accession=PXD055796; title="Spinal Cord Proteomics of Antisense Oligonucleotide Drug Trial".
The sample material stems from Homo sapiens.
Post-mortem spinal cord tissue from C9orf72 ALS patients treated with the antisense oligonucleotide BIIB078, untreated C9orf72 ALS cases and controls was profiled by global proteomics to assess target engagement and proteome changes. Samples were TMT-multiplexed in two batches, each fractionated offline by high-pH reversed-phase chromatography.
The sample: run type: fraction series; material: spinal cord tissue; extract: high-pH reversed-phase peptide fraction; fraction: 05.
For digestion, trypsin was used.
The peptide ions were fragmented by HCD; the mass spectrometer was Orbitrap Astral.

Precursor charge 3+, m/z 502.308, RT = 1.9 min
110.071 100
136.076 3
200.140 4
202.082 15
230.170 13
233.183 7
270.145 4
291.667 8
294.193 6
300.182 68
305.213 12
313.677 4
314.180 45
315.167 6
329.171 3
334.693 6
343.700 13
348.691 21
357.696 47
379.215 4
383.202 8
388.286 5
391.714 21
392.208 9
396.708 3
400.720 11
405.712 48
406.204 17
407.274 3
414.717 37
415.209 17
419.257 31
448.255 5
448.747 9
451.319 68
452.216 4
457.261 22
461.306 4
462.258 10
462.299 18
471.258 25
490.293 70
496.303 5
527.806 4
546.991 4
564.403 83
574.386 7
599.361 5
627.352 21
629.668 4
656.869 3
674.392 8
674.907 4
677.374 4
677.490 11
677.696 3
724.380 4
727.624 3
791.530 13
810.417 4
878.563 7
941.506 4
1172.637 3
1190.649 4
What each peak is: Imm-H at 110.071, int(SN) at 202.082, intact tag at 305.213, b3^2 at 314.180, int(SNI) at 315.167, b4-H2O^2 at 348.691, b4^2 at 357.696, b5-H2O^2 at 405.712, b5-NH3^2 at 406.204, b5^2 at 414.717, b1 at 419.257, y1 at 451.319, b6-H2O^2 at 462.258, a2 at 462.299, b6^2 at 471.258, b2 at 490.293, prec-H2O^3 at 496.303, b7^2 at 527.806, y2 at 564.403, a3 at 599.361, b3 at 627.352, y3 at 677.490, y4 at 791.530, b5-H2O at 810.417, y5 at 878.563, b6 at 941.506
Proposed peptide: [TMTpro]-NAHSNILK[TMTpro], probability 0.99
Intensity explained: 70% | Bond coverage: 7 of 7 | Species: Homo sapiens | Measured neutral mass: 1503.902 Da | Cleavage: one end was not made by the enzyme